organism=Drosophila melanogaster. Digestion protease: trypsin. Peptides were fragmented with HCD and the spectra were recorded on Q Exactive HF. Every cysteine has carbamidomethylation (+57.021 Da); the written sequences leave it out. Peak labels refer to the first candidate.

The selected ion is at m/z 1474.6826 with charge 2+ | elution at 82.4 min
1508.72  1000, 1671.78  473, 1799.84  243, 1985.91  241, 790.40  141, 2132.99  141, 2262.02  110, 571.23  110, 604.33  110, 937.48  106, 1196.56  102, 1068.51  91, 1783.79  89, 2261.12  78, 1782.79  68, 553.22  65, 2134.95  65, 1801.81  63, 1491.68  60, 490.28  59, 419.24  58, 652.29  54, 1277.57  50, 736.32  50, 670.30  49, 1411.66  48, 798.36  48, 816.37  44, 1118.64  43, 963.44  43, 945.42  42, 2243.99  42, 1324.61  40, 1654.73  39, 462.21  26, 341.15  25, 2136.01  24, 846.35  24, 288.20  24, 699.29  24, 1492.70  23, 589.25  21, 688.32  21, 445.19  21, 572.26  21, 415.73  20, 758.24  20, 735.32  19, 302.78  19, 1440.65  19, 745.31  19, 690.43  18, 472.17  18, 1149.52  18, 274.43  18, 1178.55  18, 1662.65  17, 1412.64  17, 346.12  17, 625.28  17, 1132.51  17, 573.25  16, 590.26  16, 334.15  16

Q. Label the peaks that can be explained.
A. y2 at 288.20, y3 at 419.24, y4 at 490.28, y5 at 604.33, y6 at 790.40, y7 at 937.48, y8 at 1068.51, y9 at 1196.56, y10 at 1324.61, y11 at 1411.66, y12 at 1508.72, y13 at 1671.78, y14 at 1799.84, y15 at 1985.91, y16 at 2132.99, b4 at 445.19, b6 at 589.25, b7 at 688.32, b8 at 816.37, b9 at 963.44, b10 at 1149.52, b11 at 1277.57, b12 at 1440.65, y12-NH3 at 1491.68, y13-NH3 at 1654.73, y14-NH3 at 1782.79, y17-NH3 at 2243.99, b6-H2O at 571.23, b7-H2O at 670.30, b8-H2O at 798.36, b9-H2O at 945.42, b10-NH3 at 1132.51, internal-FW at 334.15, internal-TED at 346.12, internal-QFW at 462.21, y14-NH3 M+1 at 1783.79

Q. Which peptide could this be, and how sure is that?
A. VTEDGSVQFWQYPSQQMFWNAMLR (confident)